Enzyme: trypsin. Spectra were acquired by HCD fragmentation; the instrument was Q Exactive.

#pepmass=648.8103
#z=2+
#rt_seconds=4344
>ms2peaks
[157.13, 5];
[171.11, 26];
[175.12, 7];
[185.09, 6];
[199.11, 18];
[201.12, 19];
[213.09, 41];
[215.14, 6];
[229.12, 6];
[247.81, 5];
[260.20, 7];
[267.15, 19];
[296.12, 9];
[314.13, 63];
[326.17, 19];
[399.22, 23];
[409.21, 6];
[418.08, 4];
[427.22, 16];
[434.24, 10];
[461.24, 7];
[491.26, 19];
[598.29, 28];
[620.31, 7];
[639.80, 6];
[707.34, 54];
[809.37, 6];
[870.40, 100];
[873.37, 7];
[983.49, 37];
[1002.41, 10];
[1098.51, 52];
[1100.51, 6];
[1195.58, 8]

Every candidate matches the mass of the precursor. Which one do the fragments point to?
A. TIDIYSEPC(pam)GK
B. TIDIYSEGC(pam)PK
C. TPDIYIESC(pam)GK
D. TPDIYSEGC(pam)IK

D (TPDIYSEGC(pam)IK).

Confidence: probable
Assignments:
- y7, 870.40
- b3, 314.13
- y6, 707.34
- y9, 1098.51
- int. PD, 213.09
- y8, 983.49
- y10^2+, 598.29
- a2, 171.11
- a4, 399.22
- int. DI-CO, 201.12
- y4, 491.26
- int. PDI, 326.17
- b2, 199.11
- b4, 427.22
- y3, 434.24
- b3-H2O, 296.12
- y5, 620.31
- y2, 260.20
- prec-H2O^2+, 639.80
- int. DI, 229.12
- int. PD-CO, 185.09
- b4-H2O, 409.21